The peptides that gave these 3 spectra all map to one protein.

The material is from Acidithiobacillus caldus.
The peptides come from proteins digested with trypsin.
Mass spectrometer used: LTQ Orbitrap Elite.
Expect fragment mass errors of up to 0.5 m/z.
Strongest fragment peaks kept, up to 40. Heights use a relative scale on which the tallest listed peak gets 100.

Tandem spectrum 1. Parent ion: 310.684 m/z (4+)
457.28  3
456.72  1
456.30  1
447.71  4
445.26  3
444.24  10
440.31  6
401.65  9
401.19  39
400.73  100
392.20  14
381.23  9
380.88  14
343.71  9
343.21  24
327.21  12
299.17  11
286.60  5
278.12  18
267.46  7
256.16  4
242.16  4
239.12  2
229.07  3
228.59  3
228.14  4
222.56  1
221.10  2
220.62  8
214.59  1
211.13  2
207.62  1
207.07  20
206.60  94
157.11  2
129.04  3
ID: VRALDLKPGDR - 0.99
Explained peaks:
ion	m/z
y7 2+	400.73
y6 2+	343.21
b3	327.21
a3	299.17
y4	444.24
y10 3+	381.23
b4 2+	220.62
b4	440.31
y5 2+	286.60
b2	256.16
a2	228.14
y8 2+	457.28
y4 13C	445.26

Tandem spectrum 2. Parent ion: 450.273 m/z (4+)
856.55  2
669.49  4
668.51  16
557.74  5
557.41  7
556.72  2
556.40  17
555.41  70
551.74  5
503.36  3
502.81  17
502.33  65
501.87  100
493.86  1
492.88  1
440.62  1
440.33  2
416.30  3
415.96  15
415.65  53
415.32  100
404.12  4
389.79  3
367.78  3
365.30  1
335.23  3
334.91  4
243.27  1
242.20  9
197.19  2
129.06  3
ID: VRALDLKPGDRVLFAK - 0.99
Explained peaks:
ion	m/z
y11 3+	415.32
y9 2+	501.87
b5	555.41
b5 13C	556.40
b6	668.51
b6 13C	669.49
b4	440.33

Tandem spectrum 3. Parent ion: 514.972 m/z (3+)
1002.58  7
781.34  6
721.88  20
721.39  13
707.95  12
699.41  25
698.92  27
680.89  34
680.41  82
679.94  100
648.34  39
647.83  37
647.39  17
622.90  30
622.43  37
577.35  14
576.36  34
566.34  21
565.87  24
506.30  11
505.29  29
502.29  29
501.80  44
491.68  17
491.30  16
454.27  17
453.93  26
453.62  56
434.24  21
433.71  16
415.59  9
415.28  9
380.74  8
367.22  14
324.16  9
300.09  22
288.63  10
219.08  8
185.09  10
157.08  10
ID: ALDLKPGDRVLFAK - 0.99
Explained peaks:
ion	m/z
y12 2+	679.94
y8 2+ or y12 3+	453.62
y9 2+	501.80
y11 2+	622.43
b13 2+	698.92
y10 2+	565.87
b3	300.09
y13 3+	491.68
y6 2+	367.22
a2	157.08
b2	185.09
y9	1002.58

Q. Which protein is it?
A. Co-chaperonin GroES (groES, A0A1E7YR33).

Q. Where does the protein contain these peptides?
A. VRALDLKPGDR (54-64), VRALDLKPGDRVLFAK (54-69), ALDLKPGDRVLFAK (56-69).

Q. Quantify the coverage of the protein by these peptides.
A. Coverage: 16 of 96 residues, 17%.